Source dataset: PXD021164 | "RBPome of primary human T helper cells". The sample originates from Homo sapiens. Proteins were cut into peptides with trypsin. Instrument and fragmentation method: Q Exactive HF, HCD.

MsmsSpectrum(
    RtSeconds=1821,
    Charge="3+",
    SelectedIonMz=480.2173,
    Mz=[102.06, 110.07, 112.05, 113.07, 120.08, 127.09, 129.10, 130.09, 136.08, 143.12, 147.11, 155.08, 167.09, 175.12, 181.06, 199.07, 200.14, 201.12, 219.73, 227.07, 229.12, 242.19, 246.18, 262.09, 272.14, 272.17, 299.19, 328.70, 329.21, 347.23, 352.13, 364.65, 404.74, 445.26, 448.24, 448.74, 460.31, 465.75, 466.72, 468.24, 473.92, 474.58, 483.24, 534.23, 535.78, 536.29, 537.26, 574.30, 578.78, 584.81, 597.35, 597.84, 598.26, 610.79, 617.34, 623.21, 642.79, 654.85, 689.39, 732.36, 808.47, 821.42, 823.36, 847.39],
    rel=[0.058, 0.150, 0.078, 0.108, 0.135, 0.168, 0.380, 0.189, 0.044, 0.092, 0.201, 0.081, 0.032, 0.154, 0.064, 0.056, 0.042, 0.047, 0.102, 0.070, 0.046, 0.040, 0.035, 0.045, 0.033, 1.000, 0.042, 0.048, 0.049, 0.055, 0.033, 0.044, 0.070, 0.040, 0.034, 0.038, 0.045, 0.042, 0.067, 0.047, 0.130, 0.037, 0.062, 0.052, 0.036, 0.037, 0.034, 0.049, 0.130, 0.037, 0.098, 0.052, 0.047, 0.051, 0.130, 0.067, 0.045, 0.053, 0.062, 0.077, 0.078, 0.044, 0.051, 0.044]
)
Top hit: GPDNSM[+15.9949]GFGAE[+57.0215]RK [very low]
Observed mass: 1437.630 Da
Peaks accounted for:
- y1, 147.11
- y5, 617.34
- y7, 821.42
- y11(2+), 642.79
- b2, 155.08
- y1-18, 129.10
- y1-17, 130.09
- y11-64(2+), 610.79
- a2, 127.09
- immonium F, 120.08